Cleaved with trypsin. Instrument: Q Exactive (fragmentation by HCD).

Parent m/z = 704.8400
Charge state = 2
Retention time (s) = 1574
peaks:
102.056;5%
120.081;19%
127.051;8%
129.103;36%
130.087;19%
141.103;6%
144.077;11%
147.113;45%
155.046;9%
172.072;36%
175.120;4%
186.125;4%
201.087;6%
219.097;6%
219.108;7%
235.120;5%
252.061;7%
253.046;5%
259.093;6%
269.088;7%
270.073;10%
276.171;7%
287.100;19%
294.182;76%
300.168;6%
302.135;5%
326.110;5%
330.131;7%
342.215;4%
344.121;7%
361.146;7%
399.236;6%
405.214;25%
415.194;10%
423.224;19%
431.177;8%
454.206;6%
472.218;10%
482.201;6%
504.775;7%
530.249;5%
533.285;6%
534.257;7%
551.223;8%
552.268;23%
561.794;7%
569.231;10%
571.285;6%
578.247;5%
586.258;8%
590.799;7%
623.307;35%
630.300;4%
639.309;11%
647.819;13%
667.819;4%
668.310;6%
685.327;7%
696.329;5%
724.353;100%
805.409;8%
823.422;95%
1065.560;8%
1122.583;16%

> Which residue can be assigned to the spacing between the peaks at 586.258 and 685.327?
The distance between the peaks is 99.069, which fits the residue mass of valine (V), 99.068.

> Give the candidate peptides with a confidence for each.
NGDGK(+114.04)VTAEEFK
Probability correct: 99%
Lower-ranked matches: none found

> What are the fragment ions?
y1 = 147.113 | y2 = 294.182 | y3 = 423.224 | y4 = 552.268 | y5 = 623.307 | y6 = 724.353 | y7 = 823.422 | y8 = 1065.560 | y8²⁺ = 533.285 | y9 = 1122.583 | y9²⁺ = 561.794 | y11²⁺ = 647.819 | b2 = 172.072 | b3 = 287.100 | b4 = 344.121 | b5 = 586.258 | b6 = 685.327 | y1-H2O = 129.103 | y1-NH3 = 130.087 | y2-H2O = 276.171 | y3-H2O = 405.214 | y4-H2O = 534.257 | y7-H2O = 805.409 | y11-NH3²⁺ = 639.309 | b2-NH3 = 155.046 | b3-H2O = 269.088 | b3-NH3 = 270.073 | b4-H2O = 326.110 | b5-NH3 = 569.231 | a2 = 144.077 | precursor-NH3²⁺ = 696.329 | int. AE = 201.087 | int. EE = 259.093 | int. GK(+114.04) = 300.168 | int. TAE = 302.135 | int. AEE = 330.131 | int. K(+114.04)V = 342.215 | int. GK(+114.04)V = 399.236 | int. DGK(+114.04) = 415.194 | int. TAEE = 431.177 | int. GDGK(+114.04) = 472.218 | immonium E = 102.056 | immonium F = 120.081

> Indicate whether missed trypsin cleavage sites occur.
It has none.

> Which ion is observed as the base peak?
The signal at m/z 724.353 is annotated y6: the last 6 residues (TAEEFK), charge 1+.

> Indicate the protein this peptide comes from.
Peptidyl-prolyl cis-trans isomerase FKBP9 (FKBP9, O95302), residues 548 to 559; the same sequence is also encoded elsewhere (other genes: 1).

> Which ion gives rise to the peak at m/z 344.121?
mz=344.121; ion=b4; description=the first 4 residues (NGDG), charge 1+